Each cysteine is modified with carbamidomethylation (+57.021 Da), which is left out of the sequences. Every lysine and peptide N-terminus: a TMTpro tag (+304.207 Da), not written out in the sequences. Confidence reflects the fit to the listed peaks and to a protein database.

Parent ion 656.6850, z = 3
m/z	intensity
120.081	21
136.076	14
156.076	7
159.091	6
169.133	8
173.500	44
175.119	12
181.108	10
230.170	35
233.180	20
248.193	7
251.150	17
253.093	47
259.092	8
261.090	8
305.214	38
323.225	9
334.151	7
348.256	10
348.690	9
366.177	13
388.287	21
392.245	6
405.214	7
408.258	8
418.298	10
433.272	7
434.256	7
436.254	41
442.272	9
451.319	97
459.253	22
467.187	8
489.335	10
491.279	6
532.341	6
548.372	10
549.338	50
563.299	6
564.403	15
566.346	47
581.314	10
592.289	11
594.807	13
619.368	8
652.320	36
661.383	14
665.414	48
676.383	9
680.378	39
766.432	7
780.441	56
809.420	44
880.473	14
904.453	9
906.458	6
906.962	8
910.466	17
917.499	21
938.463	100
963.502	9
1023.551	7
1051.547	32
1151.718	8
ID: MIMEELHDVDK
Probability correct: 99%
Modifications: only the fixed ones
Matched intensity: 64%
Observed mass: 1967.033 Da
Stretches of unproven order: none
Peak labels:
120.081	21	?
136.076	14	?
156.076	7	?
159.091	6	?
169.133	8	?
173.500	44	?
175.119	12	?
181.108	10	?
230.170	35	?
233.180	20	?
248.193	7	?
251.150	17	int LH
253.093	47	int HD
259.092	8	int EE
261.090	8	int ME
305.214	38	intact tag
323.225	9	?
334.151	7	?
348.256	10	?
348.690	9	?
366.177	13	int LHD
388.287	21	?
392.245	6	?
405.214	7	?
408.258	8	a1
418.298	10	?
433.272	7	?
434.256	7	?
436.254	41	b1
442.272	9	?
451.319	97	y1
459.253	22	y5^2+
467.187	8	int HDVD
489.335	10	?
491.279	6	?
532.341	6	?
548.372	10	?
549.338	50	b2
563.299	6	?
564.403	15	?
566.346	47	y2
581.314	10	?
592.289	11	?
594.807	13	b7^2+
619.368	8	?
652.320	36	b8^2+
661.383	14	?
665.414	48	y3
676.383	9	?
680.378	39	b3
766.432	7	?
780.441	56	y4
809.420	44	b4
880.473	14	?
904.453	9	?
906.458	6	?
906.962	8	?
910.466	17	a5
917.499	21	y5
938.463	100	b5
963.502	9	?
1023.551	7	a6
1051.547	32	b6
1151.718	8	?

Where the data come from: Origin (species): Rattus norvegicus. Cleaved with trypsin. Fragmentation was carried out by HCD, with Orbitrap Fusion as the instrument.